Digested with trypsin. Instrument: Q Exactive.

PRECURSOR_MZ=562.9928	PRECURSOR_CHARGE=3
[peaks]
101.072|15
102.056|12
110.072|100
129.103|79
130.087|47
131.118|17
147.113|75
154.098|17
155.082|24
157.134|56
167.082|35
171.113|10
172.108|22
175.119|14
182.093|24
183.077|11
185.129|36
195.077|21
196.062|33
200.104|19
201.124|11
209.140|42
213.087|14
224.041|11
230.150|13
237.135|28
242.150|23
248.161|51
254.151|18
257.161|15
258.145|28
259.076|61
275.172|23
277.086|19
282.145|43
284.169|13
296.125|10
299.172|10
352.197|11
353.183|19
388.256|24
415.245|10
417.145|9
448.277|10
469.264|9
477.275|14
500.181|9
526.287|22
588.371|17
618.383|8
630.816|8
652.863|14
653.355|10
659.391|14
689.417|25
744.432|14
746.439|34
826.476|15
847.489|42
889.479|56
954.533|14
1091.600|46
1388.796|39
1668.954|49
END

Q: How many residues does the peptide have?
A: 16 residues long.

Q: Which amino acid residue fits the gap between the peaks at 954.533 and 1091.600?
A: It works out to 137.067, which fits histidine (H) (residue mass 137.059).

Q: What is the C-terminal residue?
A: Lysine, symbol K.

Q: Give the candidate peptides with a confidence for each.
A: QAVALLHQHAAVTVTK 99%

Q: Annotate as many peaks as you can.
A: 101.072 is a1 | 110.072 is immonium H | 129.103 is y1-18 | 130.087 is y1-17 | 147.113 is y1 | 157.134 is internal-AL-28 | 171.113 is internal-AV | 172.108 is a2 | 182.093 is b2-18 | 183.077 is b2-17 | 185.129 is internal-AL | 200.104 is b2 | 201.124 is internal-VT | 230.150 is y2-18 | 242.150 is internal-AVA | 248.161 is y2 | 282.145 is b3-17 | 299.172 is b3 | 352.197 is b4-18 | 353.183 is b4-17 | 448.277 is y4 | 469.264 is y9-17^2 | 526.287 is b10-18^2 | 618.383 is y6 | 659.391 is y12^2 | 689.417 is y7 | 744.432 is y14^2 | 826.476 is y8 | 954.533 is y9 | 1091.600 is y10 | 1388.796 is y13